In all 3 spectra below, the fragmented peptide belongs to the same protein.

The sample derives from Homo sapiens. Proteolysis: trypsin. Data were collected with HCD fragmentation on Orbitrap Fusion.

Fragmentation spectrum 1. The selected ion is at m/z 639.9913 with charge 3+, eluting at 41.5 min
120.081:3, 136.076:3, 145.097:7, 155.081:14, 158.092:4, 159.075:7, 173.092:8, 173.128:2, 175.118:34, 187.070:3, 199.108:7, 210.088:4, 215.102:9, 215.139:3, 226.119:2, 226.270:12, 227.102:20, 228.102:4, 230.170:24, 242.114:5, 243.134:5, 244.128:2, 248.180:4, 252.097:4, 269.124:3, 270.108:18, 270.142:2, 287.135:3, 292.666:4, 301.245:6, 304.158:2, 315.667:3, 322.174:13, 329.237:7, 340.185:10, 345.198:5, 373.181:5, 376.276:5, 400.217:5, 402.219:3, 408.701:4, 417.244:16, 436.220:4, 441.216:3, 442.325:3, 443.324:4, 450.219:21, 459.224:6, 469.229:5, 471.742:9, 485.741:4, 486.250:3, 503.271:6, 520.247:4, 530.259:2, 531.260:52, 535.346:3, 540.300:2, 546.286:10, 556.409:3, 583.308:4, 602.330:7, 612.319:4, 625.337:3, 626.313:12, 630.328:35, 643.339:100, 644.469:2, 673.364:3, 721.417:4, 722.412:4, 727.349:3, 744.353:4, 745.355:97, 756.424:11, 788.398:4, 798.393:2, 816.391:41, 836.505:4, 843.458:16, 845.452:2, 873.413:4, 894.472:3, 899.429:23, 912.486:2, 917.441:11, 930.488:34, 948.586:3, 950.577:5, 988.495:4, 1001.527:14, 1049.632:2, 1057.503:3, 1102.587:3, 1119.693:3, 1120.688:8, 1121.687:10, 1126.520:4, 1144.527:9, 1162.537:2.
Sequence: [+229.1629]-DGEVDATASSIPELER
Confidence: very strong, 99%
Other contenders: none close
Assigned peaks: 145.10 (int(AT-CO)); 155.08 (int(AT-H2O)); 158.09 (y1-NH3); 159.08 (int(AS)); 173.09 (int(AT)); 175.12 (y1); 187.07 (int(GE)); 199.11 (int(PE-CO)); 215.10 (int(VD)); 215.14 (int(EL-CO)); 226.12 (int(ATA-H2O)); 227.10 (int(PE)); 230.17 (tag ion); 243.13 (int(EL)); 244.13 (int(ATA)); 287.14 (y2-NH3); 304.16 (y2); 322.17 (y5^2); 340.19 (int(IPE)); 345.20 (b1); 400.22 (y3-NH3); 402.22 (b2); 417.24 (y3); 469.23 (int(PELE)); 503.27 (a3); 531.26 (b3); 546.29 (y4); 602.33 (a4); 612.32 (b4-H2O); 626.31 (y5-NH3); 630.33 (b4); 643.34 (y5); 727.35 (b5-H2O); 745.36 (b5); 756.42 (y6); 788.40 (a6); 816.39 (b6); 843.46 (y7); 899.43 (b7-H2O); 912.49 (y8-H2O); 917.44 (b7); 930.49 (y8); 1001.53 (y9); 1057.50 (b9-H2O); 1144.53 (b10-H2O); 1162.54 (b10)

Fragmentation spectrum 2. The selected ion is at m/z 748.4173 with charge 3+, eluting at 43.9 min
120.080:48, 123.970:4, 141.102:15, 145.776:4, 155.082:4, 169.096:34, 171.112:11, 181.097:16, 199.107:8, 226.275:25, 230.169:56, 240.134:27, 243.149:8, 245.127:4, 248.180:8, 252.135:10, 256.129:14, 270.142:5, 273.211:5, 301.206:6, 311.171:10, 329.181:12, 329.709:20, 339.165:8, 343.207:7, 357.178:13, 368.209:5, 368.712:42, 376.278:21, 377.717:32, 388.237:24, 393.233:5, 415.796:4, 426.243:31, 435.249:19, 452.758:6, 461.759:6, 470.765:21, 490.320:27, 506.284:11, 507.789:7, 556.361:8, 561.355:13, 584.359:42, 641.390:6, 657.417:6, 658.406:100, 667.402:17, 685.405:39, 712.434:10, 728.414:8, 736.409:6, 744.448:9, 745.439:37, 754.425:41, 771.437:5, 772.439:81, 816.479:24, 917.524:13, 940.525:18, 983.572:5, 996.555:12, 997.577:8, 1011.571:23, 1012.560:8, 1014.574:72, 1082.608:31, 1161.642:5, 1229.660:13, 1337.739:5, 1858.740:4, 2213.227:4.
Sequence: [+229.1629]-ASPVTSPAAAFPTASPANK[+229.1629]
Confidence: very strong, 99%
Other contenders: none close
Assigned peaks: 120.08 (immonium F); 141.10 (int(PA-CO)); 169.10 (int(PA)); 171.11 (int(PT-CO)); 181.10 (int(PT-H2O)); 199.11 (int(PT)); 230.17 (tag ion); 240.13 (int(PAA)); 245.13 (int(FP)); 252.14 (int(PTA-H2O)); 256.13 (int(SPA)); 270.14 (int(PTA)); 273.21 (a1); 301.21 (b1); 311.17 (int(PAAA)); 329.71 (y4^2); 357.18 (int(TSPA)); 376.28 (y1); 388.24 (b2); 490.32 (y2); 507.79 (y8^2); 556.36 (a4); 561.36 (y3); 584.36 (b4); 641.39 (y4-NH3); 657.42 (a5); 658.41 (y4); 667.40 (b5-H2O); 685.41 (b5); 728.41 (y5-NH3); 736.41 (y13^2); 744.45 (a6); 745.44 (y5); 754.43 (b6-H2O); 772.44 (b6); 816.48 (y6); 917.52 (y7); 940.53 (b8); 983.57 (a9); 996.56 (y8-H2O); 1011.57 (b9); 1014.57 (y8); 1082.61 (b10); 1161.64 (y9); 1229.66 (b11)

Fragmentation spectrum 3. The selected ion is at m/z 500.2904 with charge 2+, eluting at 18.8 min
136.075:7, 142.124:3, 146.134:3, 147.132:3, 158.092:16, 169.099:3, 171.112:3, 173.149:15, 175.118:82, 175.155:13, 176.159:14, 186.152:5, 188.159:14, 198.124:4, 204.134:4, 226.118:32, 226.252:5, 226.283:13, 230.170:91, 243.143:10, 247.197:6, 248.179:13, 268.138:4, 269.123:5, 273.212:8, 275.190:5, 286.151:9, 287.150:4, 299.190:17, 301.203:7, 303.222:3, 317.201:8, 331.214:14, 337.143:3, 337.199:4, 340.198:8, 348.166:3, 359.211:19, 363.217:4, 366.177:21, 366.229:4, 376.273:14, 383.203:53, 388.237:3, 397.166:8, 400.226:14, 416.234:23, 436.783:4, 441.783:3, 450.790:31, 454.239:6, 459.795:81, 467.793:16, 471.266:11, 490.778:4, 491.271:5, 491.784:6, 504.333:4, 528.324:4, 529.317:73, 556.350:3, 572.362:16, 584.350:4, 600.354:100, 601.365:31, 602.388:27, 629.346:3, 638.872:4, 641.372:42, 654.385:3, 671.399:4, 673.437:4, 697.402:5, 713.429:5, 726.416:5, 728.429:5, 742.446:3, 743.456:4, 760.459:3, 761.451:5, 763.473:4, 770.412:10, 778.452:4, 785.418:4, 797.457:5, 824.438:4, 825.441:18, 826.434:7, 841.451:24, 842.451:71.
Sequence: [+229.1629]-EGLAPQR
Confidence: very strong, 98%
Other contenders: none close
Assigned peaks: 158.09 (y1-NH3); 175.12 (y1); 230.17 (tag ion); 286.15 (y2-NH3); 331.21 (a1); 359.21 (b1); 383.20 (y3-NH3); 388.24 (a2); 400.23 (y3); 416.23 (b2); 454.24 (y4-NH3); 471.27 (y4); 491.78 (p-NH3^2); 529.32 (b3); 572.36 (a4); 584.35 (y5); 600.35 (b4); 641.37 (y6); 697.40 (b5)

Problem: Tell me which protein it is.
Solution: Bromodomain adjacent to zinc finger domain protein 2A (BAZ2A, Q9UIF9).